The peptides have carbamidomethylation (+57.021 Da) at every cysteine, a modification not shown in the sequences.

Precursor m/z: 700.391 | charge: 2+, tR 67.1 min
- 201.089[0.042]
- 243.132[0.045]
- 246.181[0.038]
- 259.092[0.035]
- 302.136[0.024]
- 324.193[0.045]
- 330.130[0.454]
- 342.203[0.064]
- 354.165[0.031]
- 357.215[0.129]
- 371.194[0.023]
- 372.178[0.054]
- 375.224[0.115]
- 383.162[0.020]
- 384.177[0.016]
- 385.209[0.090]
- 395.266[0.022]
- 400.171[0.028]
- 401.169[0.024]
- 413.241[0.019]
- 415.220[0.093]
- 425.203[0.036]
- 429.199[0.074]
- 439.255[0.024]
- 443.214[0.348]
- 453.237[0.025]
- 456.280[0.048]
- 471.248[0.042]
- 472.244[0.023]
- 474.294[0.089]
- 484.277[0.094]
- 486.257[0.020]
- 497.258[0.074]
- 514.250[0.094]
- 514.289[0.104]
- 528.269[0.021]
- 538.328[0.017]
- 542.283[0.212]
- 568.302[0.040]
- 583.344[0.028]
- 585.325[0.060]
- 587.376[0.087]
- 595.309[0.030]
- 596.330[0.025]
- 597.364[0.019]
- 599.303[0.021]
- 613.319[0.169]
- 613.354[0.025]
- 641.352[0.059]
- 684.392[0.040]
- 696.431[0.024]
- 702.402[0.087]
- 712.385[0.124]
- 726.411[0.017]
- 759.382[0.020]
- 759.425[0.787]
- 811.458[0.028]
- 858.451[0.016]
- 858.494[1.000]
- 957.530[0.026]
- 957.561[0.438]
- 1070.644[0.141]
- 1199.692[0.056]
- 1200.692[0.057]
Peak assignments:
y2	246.181
y3	375.224
y4	474.294
y5	587.376
y6	702.402
y7	759.425
y8	858.494
y9	957.561
y10	1070.644
y11	1199.692
b2	201.089
b3	330.130
b4	443.214
b5	542.283
b6	641.352
y3-H2O	357.215
y4-H2O	456.280
y6-H2O	684.392
b4-H2O	425.203
a3	302.136
a4	415.220
a5	514.289
a6	613.354
int. EL	243.132
int. EE	259.092
int. ELV-H2O	324.193
int. ELV	342.203
int. EEL-H2O	354.165
int. VVGD	371.194
int. EEL	372.178
int. VGDL	385.209
int. EELV	471.248
y11 isotope	1200.692
Peptide candidates:
* AEELVVGDLVEVK, probability 99%
Mods: none
Formula: C62H106N14O22

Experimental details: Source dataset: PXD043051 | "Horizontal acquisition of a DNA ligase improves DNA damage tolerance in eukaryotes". The sample was prepared from Adineta vaga. Recorded for this sample: material: whole animal soluble protein extract. Protease used: trypsin. The instrument in this experiment was timsTOF Pro.